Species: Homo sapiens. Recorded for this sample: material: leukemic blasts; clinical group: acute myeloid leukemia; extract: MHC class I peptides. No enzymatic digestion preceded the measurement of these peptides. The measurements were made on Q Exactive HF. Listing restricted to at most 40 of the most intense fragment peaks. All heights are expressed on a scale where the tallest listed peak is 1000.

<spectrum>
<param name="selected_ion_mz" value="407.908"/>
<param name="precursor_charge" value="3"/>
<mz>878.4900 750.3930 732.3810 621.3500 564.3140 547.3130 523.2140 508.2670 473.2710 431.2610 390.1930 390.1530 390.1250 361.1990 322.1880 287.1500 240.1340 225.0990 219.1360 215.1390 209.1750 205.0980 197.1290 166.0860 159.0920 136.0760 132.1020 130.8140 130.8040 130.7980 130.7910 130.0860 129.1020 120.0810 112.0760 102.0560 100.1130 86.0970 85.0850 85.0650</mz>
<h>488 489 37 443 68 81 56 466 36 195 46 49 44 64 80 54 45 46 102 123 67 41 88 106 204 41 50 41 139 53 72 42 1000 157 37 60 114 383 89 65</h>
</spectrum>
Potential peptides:
#1 KSKKEIFRW - almost certain
Molecular formula: C58H92N16O13; Intensity explained: 54%; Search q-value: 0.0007; Residues whose order the peaks leave open: S2-K3
Peak annotations: y5 = 750.3930 | y6 = 878.4900 | y3 = 508.2670 | y4 = 621.3500 | imm. L/I = 86.0970 | imm. W = 159.0920 | b7++ = 431.2610 | imm. F = 120.0810 | y8++ = 547.3130 | y2 = 361.1990 | imm. E = 102.0560 | y1 = 205.0980 | y5-H2O = 732.3810 | int(SKKE) = 473.2710